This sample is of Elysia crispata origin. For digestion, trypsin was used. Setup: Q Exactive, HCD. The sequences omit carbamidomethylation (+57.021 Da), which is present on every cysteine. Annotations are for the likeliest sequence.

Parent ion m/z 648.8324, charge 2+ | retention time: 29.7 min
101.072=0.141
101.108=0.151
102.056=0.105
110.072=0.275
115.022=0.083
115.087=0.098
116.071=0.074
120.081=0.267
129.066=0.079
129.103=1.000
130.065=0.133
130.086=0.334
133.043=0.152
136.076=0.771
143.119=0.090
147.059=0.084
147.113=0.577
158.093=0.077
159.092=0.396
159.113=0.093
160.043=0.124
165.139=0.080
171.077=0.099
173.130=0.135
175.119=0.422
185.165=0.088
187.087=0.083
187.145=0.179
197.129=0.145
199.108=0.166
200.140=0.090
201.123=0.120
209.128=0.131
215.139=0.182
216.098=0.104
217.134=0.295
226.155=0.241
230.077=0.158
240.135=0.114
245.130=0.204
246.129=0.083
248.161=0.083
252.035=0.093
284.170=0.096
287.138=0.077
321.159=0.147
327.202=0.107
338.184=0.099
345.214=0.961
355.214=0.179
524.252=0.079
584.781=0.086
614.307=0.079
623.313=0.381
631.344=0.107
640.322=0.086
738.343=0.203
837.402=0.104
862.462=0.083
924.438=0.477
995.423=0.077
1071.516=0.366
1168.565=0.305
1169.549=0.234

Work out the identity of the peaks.
ion	m/z
y1	175.119
y4	524.252
y5	623.313
y6	738.343
y7	837.402
y8	924.438
y9	1071.516
y10	1168.565
y10++	584.781
b2	226.155
y1-NH3	158.093
y2-NH3	287.138
b2-NH3	209.128
b3-H2O	355.214
a1	101.108
precursor-NH3++	640.322
E immonium	102.056
F immonium	120.081
Y immonium	136.076

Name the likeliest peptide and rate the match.
KPFSVDVGYER, probability 0.99

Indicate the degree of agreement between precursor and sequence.
A theoretical m/z of 648.8328 puts the error at -0.6 ppm.